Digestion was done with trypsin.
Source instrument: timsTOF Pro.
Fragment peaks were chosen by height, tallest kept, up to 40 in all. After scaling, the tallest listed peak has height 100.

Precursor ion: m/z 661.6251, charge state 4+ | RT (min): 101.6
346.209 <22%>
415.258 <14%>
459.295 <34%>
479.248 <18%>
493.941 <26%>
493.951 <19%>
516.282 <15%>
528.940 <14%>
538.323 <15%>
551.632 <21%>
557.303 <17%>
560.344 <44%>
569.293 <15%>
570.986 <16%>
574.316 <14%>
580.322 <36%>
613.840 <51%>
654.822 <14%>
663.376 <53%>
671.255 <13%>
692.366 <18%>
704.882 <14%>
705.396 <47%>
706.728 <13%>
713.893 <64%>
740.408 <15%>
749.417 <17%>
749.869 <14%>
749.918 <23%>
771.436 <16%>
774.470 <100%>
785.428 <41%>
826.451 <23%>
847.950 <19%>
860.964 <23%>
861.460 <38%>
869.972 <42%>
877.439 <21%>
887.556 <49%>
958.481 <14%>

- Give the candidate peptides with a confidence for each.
  VHLLNDQHLGVVTAATSLITTLAQK, probability 0.99

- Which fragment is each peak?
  {"y7": 774.470, "b13++": 713.893, "b12++": 663.376, "b11++": 613.840, "y8": 887.556, "y5": 560.344, "b17-H2O++": 869.972, "y4": 459.295, "b16-H2O++": 826.451, "b14++ iso1": 749.918, "y3": 346.209, "b8++": 479.248, "b6": 692.366, "b16+++": 557.303, "b14++": 749.417, "b14-H2O++": 740.408, "y10++": 538.323, "int. TSLI": 415.258, "b13-H2O++": 704.882}

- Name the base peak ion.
  m/z 774.470 = y7; the last 7 residues (ITTLAQK), charge 1+.

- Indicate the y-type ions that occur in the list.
  y3, y4, y5, y7, y8 and y10.

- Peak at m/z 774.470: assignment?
  The peak at m/z 774.470 comes from y7, that is, the last 7 residues (ITTLAQK), charge 1+.